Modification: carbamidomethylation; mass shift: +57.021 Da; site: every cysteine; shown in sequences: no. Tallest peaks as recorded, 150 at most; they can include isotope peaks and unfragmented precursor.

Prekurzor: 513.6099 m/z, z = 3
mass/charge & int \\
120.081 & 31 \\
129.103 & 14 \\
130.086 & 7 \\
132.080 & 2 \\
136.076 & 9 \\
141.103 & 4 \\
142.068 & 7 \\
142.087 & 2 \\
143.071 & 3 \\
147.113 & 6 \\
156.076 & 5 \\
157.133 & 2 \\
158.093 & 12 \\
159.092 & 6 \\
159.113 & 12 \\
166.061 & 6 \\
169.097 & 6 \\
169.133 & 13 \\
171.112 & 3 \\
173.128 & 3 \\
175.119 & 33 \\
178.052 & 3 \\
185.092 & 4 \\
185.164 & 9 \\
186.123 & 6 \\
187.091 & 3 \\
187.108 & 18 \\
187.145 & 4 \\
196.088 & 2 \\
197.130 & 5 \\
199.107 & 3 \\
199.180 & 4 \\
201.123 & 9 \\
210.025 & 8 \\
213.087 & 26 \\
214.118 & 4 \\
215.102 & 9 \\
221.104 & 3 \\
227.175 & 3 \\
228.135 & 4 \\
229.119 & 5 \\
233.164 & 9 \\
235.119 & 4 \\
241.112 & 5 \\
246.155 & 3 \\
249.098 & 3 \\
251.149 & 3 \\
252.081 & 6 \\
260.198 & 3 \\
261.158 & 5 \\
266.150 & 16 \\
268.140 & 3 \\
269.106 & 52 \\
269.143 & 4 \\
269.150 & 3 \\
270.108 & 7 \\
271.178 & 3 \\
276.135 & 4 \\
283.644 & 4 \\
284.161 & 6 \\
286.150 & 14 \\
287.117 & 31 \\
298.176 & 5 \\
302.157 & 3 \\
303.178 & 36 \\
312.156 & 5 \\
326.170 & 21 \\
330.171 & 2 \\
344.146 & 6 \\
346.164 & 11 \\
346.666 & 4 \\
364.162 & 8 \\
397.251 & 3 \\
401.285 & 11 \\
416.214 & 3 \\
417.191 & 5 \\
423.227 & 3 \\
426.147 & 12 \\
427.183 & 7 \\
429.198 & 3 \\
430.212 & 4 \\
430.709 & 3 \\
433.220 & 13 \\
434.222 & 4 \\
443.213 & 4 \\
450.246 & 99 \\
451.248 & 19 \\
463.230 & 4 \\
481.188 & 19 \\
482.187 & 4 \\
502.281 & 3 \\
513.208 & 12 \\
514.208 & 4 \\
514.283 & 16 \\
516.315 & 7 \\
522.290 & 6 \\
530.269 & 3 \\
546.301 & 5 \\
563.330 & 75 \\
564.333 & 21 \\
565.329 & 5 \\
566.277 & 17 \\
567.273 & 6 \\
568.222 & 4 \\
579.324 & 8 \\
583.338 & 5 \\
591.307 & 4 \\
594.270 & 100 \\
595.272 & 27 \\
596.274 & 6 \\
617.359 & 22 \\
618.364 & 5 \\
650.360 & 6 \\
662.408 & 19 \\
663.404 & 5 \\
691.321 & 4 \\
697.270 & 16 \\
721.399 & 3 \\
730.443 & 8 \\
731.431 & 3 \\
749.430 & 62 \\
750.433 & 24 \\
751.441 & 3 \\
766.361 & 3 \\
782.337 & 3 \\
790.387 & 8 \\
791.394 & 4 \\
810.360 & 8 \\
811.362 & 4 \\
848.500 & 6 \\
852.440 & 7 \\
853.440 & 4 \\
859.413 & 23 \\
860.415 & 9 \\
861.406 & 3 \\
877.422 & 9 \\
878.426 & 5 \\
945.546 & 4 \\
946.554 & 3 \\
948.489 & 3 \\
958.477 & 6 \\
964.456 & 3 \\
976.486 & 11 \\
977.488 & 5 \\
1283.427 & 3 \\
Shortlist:
1. MHPDIPVSVIFGAR (99%)
Elemental formula: C70H111N19O18S
Calculated monoisotopic mass: 1537.8075 Da
Precursor mass error: +0.2 ppm
Cleavages seen: 11 of 13
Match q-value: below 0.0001
From protein: 1-acylglycerol-3-phosphate O-acyltransferase ABHD5 (ABHD5, Q8WTS1)
Peaks accounted for: 175.119 y1, 246.155 y2, 303.178 y3, 450.246 y4, 563.330 y5, 749.430 y7, 848.500 y8, 945.546 y9, 269.106 b2, 481.188 b4, 594.270 b5, 691.321 b6, 346.164 b6 2+, 790.387 b7, 877.422 b8, 976.486 b9, 158.093 y1-NH3, 286.150 y3-NH3, 433.220 y4-NH3, 546.301 y5-NH3, 859.413 b8-H2O, 430.212 b8-H2O 2+, 958.477 b9-H2O, 241.112 a2, 566.277 a5, 159.113 internal-VS-CO, 169.097 internal-VS-H2O, 169.133 internal-PV-CO, 185.092 internal-PD-CO, 187.108 internal-VS, 197.130 internal-PV, 201.123 internal-DI-CO, 213.087 internal-PD, 229.119 internal-DI, 233.164 internal-IF-CO, 235.119 internal-HP, 261.158 internal-IF, 266.150 internal-PVS-H2O, 276.135 internal-FGA, 284.161 internal-PVS, 326.170 internal-PDI, 463.230 internal-HPDI, 522.290 internal-PDIPV, 120.081 F immonium, 270.108 b2 13C, 346.666 b6 2+ 13C, 434.222 y4-NH3 13C, 451.248 y4 13C, 482.187 b4 13C, 564.333 y5 13C, 595.272 b5 13C, 596.274 b5 13C2, 750.433 y7 13C, 751.441 y7 13C2, 791.394 b7 13C, 860.415 b8-H2O 13C, 878.426 b8 13C, 946.554 y9 13C, 977.488 b9 13C

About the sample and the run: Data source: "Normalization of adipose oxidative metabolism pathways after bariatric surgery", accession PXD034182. This one is from Homo sapiens. Label-free proteomics of human abdominal subcutaneous and visceral adipose tissue from people with severe obesity undergoing bariatric surgery, follow-up subcutaneous samples 6 months after surgery, and tissue from nonobese controls. The aim is to characterise obesity- and surgery-related changes in adipose mitochondrial and oxidative metabolism pathways. Sample details: material: subcutaneous abdominal adipose tissue; clinical group: morbid obesity; time: baseline (at surgery). The peptides come from proteins digested with trypsin. Run on Q Exactive HF, fragmented with HCD.